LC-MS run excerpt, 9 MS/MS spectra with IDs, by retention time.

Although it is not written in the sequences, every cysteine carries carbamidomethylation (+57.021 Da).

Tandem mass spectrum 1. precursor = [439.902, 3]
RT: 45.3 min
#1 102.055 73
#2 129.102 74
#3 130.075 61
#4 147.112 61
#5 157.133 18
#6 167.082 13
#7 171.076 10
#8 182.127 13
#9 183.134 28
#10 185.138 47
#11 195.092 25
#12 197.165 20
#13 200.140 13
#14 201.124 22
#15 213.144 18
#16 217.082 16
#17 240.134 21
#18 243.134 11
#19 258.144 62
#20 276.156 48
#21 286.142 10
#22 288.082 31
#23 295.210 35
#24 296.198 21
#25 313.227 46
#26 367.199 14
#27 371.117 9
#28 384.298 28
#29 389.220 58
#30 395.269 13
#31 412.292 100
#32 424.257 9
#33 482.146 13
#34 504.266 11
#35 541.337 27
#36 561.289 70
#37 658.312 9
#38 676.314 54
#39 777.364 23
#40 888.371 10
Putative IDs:
1. KALVETDGDIEK (firm, 99%)
Modifications: none
Calculated monoisotopic mass: 1316.6824 Da
Cleavages seen: 9 of 11
Identified fragments: {"y(1)": 147.112, "y(2)": 276.156, "y(4)": 504.266, "y(5)": 561.289, "y(6)": 676.314, "y(7)": 777.364, "b(2)": 200.140, "b(3)": 313.227, "b(4)": 412.292, "b(5)": 541.337, "y(1)-18": 129.102, "y(2)-18": 258.144, "y(6)-18": 658.312, "b(2)-18": 182.127, "b(3)-18": 295.210, "b(3)-17": 296.198, "b(4)-17": 395.269, "a(4)": 384.298, "internal TD": 217.082, "internal IE": 243.134, "internal GDI": 286.142, "internal DGD": 288.082, "imm(E)": 102.055}

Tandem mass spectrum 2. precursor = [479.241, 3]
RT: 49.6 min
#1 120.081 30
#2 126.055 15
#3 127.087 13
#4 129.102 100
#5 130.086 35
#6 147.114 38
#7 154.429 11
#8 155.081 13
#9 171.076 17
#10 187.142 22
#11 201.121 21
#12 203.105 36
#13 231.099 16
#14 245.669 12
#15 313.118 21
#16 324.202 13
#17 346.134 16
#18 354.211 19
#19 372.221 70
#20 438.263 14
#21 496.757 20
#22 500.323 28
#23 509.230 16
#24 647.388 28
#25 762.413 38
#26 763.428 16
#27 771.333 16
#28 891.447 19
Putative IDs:
1. QSDLTEDFKGPAK (firm, 99%)
Modifications: none
Calculated monoisotopic mass: 1434.6991 Da
Cleavages seen: 7 of 12
Identified fragments: {"y(1)": 147.114, "y(4)": 372.221, "y(5)": 500.323, "y(6)": 647.388, "y(6)(2+)": 324.202, "y(7)": 762.413, "y(8)": 891.447, "y(9)(2+)": 496.757, "y(1)-18": 129.102, "y(1)-17": 130.086, "y(2)-17": 201.121, "b(3)-18": 313.118, "internal GP-28": 127.087, "internal GP": 155.081, "internal TE-28": 203.105, "internal TE": 231.099, "imm(F)": 120.081}

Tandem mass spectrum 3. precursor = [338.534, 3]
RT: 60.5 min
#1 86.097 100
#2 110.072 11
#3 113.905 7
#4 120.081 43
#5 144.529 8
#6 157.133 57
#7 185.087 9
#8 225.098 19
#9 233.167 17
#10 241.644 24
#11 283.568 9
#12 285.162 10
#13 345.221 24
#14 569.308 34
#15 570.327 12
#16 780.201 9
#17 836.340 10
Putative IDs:
1. AILFSHLGR (good, 90%)
Modifications: none
Calculated monoisotopic mass: 1012.5818 Da
Cleavages seen: 3 of 8
Identified fragments: {"y(3)": 345.221, "y(4)(2+)": 241.644, "y(5)": 569.308, "y(5)(2+)": 285.162, "a(2)": 157.133, "internal SH": 225.098, "imm(L/I)": 86.097, "imm(H)": 110.072, "imm(F)": 120.081}

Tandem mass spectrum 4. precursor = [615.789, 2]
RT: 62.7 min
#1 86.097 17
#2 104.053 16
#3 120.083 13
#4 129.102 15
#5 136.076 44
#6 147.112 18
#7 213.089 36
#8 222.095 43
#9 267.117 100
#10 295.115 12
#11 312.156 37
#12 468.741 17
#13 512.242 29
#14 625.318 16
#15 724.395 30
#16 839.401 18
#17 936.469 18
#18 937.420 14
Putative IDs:
1. MYPDVLSYDK (firm, 99%)
Modifications: none
Calculated monoisotopic mass: 1229.5638 Da
Cleavages seen: 6 of 9
Identified fragments: {"y(1)": 147.112, "y(4)": 512.242, "y(5)": 625.318, "y(6)": 724.395, "y(7)": 839.401, "y(8)": 936.469, "y(8)(2+)": 468.741, "b(2)": 295.115, "y(1)-18": 129.102, "a(2)": 267.117, "internal PD": 213.089, "internal PDV": 312.156, "imm(L/I)": 86.097, "imm(M)": 104.053, "imm(Y)": 136.076}

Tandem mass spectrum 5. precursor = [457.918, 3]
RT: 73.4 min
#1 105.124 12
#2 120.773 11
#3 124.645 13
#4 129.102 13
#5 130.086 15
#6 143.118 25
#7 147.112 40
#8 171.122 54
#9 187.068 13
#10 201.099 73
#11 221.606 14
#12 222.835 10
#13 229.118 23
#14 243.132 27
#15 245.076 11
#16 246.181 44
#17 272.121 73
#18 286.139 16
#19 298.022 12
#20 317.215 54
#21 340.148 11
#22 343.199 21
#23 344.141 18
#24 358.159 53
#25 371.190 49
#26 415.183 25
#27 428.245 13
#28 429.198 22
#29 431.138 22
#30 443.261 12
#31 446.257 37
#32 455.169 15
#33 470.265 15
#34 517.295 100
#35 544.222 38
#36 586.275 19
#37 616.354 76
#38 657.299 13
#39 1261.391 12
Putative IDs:
1. IEDIDAVVAEAVK (firm, 99%)
Modifications: none
Calculated monoisotopic mass: 1370.7293 Da
Cleavages seen: 10 of 12
Identified fragments: {"y(1)": 147.112, "y(2)": 246.181, "y(3)": 317.215, "y(4)": 446.257, "y(5)": 517.295, "y(6)": 616.354, "b(2)": 243.132, "b(3)": 358.159, "b(5)": 586.275, "b(6)": 657.299, "y(1)-18": 129.102, "y(1)-17": 130.086, "y(4)-18": 428.245, "b(3)-18": 340.148, "internal DI": 229.118, "internal ED": 245.076, "internal AEA": 272.121, "internal DAV": 286.139, "internal DID": 344.141, "internal VAEA": 371.190, "internal DIDA": 415.183}

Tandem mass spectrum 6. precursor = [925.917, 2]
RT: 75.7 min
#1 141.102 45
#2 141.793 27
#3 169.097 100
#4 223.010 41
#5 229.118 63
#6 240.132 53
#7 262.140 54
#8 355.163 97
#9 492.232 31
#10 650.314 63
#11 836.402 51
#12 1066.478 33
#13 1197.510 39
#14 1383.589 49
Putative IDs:
1. LDAPAADMTEWSAMVDK (good, 90%)
Modifications: none
Calculated monoisotopic mass: 1849.8226 Da
Cleavages seen: 7 of 16
Identified fragments: {"y(2)": 262.140, "y(6)": 650.314, "y(7)": 836.402, "y(9)": 1066.478, "y(10)": 1197.510, "y(12)": 1383.589, "b(2)": 229.118, "internal AP-28": 141.102, "internal AP": 169.097, "internal APA": 240.132, "internal DAPA": 355.163}

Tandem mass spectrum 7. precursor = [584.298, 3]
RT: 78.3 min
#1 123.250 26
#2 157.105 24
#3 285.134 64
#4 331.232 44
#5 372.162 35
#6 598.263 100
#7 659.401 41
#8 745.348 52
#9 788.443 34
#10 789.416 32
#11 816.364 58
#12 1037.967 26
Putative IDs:
1. HFSPEFAFESAAVLAK (good, 90%)
Modifications: none
Calculated monoisotopic mass: 1749.8726 Da
Cleavages seen: 7 of 15
Identified fragments: {"y(3)": 331.232, "y(7)": 659.401, "y(8)": 788.443, "b(2)": 285.134, "b(3)": 372.162, "b(5)": 598.263, "b(7)": 816.364}

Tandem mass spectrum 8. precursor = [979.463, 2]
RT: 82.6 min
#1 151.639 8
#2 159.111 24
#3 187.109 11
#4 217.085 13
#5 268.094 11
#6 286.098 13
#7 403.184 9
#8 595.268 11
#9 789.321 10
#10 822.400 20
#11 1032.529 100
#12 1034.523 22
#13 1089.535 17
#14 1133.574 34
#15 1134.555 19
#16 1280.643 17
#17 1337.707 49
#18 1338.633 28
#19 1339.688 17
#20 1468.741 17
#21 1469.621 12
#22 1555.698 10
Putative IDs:
1. SVDTSMGFTPLGGIMMGTR (good, 90%)
Modifications: none
Calculated monoisotopic mass: 1956.9107 Da
Cleavages seen: 7 of 18
Identified fragments: {"y(5)": 595.268, "y(8)": 822.400, "y(10)": 1032.529, "y(11)": 1133.574, "y(12)": 1280.643, "b(2)": 187.109, "b(4)": 403.184, "a(2)": 159.111}

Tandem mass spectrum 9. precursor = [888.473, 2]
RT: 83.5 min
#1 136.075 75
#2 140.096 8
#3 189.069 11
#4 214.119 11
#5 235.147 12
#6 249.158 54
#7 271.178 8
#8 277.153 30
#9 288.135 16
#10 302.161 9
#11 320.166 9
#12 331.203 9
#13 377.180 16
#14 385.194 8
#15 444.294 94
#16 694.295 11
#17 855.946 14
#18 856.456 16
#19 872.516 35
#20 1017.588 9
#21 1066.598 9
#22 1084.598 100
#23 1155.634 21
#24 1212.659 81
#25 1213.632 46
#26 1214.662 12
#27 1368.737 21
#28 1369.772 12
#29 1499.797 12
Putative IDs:
1. YLMGVGAPDSLIDGVIR (good, 90%)
Modifications: none
Calculated monoisotopic mass: 1774.9288 Da
Cleavages seen: 7 of 16
Identified fragments: {"y(4)": 444.294, "y(8)": 872.516, "y(10)": 1084.598, "y(11)": 1155.634, "y(12)": 1212.659, "y(14)": 1368.737, "y(15)": 1499.797, "b(2)": 277.153, "y(2)-17": 271.178, "y(10)-18": 1066.598, "a(2)": 249.158, "internal MG": 189.069, "internal GVG": 214.119, "internal MGV": 288.135, "imm(Y)": 136.075}

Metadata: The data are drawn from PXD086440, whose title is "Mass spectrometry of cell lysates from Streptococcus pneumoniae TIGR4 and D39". Species listed for the study: Streptococcus pneumoniae TIGR4 and Streptococcus pneumoniae D39. Experimental condition: strain: D39; genotype: wild type; material: cell lysate; extract: size-exclusion fractions 4-5, >10 kDa, SDS-PAGE band. Cleavage enzyme: trypsin. Spectra from Q Exactive HF.